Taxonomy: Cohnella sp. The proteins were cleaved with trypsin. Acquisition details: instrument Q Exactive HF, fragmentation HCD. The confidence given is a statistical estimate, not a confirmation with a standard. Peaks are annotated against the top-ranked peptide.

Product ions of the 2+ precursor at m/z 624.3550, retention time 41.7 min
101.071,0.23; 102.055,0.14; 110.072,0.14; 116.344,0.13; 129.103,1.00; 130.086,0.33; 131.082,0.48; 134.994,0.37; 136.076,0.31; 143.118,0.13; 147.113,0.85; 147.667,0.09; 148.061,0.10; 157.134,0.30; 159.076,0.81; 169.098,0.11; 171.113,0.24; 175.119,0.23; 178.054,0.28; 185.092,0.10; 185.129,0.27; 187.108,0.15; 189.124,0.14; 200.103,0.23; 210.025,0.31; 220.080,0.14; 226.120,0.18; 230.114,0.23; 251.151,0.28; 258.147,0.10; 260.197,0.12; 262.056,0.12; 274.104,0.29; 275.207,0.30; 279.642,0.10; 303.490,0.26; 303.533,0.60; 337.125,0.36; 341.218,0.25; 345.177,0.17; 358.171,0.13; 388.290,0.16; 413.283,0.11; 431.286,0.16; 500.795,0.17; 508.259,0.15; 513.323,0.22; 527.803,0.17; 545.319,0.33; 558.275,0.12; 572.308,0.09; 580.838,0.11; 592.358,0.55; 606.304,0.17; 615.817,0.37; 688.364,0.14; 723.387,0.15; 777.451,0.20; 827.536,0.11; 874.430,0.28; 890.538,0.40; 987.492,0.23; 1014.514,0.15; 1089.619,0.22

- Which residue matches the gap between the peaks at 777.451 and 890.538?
  The step is 113.087; leucine or isoleucine (L/I) has residue mass 113.084 and matches it.

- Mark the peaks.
  147.113 -> y1 +K, 275.207 -> y2 +K, 388.290 -> y3 +I, 777.451 -> y6 +M(ox)EL, 890.538 -> y7 +L, 1089.619 -> y9 +AQ, 545.319 -> y9^2, 580.838 -> y10^2 +A, 159.076 -> b2 +SA, 230.114 -> b3 +A, 358.171 -> b4 +Q, 129.103 -> y1-H2O, 130.086 -> y1-NH3, 500.795 -> y8-H2O^2, 513.323 -> y9-CH4SO^2, 131.082 -> a2, 592.358 -> parent-CH4SO^2, 101.071 -> immonium Q, 102.055 -> immonium E

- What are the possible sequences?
  SAAQLM(ox)ELIKK
Conf.: 99%
Next best: none found

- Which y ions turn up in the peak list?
  y1, y2, y3, y6, y7, y9 and y10.